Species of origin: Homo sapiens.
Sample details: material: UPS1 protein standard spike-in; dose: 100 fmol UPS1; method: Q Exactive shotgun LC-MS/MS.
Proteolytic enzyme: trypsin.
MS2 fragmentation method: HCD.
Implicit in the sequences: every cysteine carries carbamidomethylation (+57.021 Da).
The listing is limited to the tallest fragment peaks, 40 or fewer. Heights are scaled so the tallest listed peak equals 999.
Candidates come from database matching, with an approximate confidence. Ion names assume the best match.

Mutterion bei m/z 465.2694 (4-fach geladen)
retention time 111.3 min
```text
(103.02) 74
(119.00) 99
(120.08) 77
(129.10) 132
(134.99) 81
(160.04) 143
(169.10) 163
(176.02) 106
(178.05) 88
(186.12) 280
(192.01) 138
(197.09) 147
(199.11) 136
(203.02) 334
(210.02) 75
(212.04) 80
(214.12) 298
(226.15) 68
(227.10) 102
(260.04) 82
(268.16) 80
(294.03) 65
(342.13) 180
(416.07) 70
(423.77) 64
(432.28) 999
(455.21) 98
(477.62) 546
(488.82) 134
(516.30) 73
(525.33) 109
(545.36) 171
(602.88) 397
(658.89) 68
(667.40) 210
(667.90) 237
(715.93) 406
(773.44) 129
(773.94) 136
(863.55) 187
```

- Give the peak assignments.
  525.33	y4
863.55	y7
432.28	y7^2
488.82	y8^2
545.36	y9^2
602.88	y10^2
667.40	y11^2
715.93	y12^2
477.62	y12^3
773.44	y13^2
214.12	b2
423.77	y7-NH3^2
658.89	y11-NH3^2
197.09	b2-NH3
186.12	a2
199.11	PE-CO internal
226.15	PK internal
227.10	PE internal
342.13	DPE internal
455.21	PEDL internal
667.90	y11^2 M+1
773.94	y13^2 M+1

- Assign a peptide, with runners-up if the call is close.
  VNVDPEDLIPKLPRPR
Estimated confidence: 99%

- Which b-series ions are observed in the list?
  b2.

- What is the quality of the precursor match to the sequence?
  We calculate m/z 465.2691, so the error is +0.7 ppm.

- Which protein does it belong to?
  Ribosome biogenesis protein BOP1 (BOP1, Q14137), residues 381 to 396.